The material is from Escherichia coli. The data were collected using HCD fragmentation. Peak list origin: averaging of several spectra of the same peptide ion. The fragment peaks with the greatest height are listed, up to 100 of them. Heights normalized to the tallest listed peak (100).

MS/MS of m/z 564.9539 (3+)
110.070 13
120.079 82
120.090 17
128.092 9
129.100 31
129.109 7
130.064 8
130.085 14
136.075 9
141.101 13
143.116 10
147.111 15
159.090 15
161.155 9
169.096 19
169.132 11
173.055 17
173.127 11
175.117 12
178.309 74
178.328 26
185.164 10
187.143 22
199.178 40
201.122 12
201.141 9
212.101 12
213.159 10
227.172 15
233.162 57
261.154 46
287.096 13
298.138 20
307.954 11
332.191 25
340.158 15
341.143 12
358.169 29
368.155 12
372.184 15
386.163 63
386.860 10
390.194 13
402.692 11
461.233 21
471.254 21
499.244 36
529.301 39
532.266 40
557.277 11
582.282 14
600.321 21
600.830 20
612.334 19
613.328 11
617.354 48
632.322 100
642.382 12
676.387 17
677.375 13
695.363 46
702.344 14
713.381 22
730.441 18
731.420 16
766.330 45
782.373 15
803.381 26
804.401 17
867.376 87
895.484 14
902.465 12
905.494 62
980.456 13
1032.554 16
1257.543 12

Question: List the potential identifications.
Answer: N[Deamidated]GGGVILTITSM[Oxidation]AAENK
Confidence in the match: high

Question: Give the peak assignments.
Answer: 147.111 [y1] | 261.154 [y2] | 390.194 [y3] | 461.233 [y4] | 532.266 [y5] | 340.158 [y6++] | 766.330 [y7] | 867.376 [y8] | 980.456 [y9] | 173.055 [b2] | 287.096 [b4] | 386.163 [b5] | 499.244 [b6] | 612.334 [b7] | 713.381 [b8] | 129.100 [y1-H2O] | 130.085 [y1-NH3] | 372.184 [y3-H2O] | 702.344 [y7-CH4SO] | 803.381 [y8-CH4SO] | 368.155 [b5-H2O] | 695.363 [b8-H2O] | 358.169 [a5] | 471.254 [a6] | 613.328 [b7 isotope]

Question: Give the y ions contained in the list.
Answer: y1, y2, y3, y4, y5, y6, y7, y8 and y9.

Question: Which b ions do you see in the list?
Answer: b2, b4, b5, b6, b7 and b8.

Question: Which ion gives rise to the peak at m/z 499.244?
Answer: m/z 499.244 is due to b6, that is, the first 6 residues (NGGGVI), charge 1+.

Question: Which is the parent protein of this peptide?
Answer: 7alpha-hydroxysteroid dehydrogenase (hdhA, P0AET8), residues 136 to 152.